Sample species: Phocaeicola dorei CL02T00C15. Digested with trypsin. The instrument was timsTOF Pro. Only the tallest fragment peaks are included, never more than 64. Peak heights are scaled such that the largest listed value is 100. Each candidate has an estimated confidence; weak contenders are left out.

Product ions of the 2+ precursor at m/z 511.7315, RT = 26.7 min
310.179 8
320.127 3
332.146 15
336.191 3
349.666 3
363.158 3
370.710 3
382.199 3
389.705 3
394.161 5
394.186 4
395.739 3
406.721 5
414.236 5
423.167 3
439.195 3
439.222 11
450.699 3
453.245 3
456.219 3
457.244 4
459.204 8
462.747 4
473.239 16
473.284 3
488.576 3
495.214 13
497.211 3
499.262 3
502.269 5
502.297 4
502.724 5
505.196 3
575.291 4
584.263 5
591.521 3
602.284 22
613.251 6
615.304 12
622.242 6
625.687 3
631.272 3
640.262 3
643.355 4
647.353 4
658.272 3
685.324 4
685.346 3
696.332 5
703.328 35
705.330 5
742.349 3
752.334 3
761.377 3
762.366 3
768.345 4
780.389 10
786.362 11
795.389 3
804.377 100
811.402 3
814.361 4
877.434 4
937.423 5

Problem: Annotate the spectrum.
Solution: 310.179 [y2 +YK] | 473.239 [y3 +Y] | 602.284 [y4 +E] | 703.328 [y5 +T] | 804.377 [y6 +T] | 320.127 [b3 +SMT] | 685.324 [y5-H2O] | 786.362 [y6-H2O] | 459.204 [y7-H2O^2] | 502.724 [p-H2O^2] | 332.146 [int. TTE] | 394.161 [int. TEY]

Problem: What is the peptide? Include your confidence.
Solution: SMTTEYYK
Confidence: very strong

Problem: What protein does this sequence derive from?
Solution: DUF3836 domain-containing protein (FSA04_02825, A0A5C6K1L8), residues 101 to 108; number of other genes with the same peptide: 2.

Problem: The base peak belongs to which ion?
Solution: Assignment for m/z 804.377: y6, i.e. the last 6 residues (TTEYYK), charge 1+.

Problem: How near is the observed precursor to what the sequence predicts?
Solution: The expected m/z is 511.7286, making the error +5.7 ppm.

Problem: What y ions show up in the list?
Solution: y2, y3, y4, y5 and y6.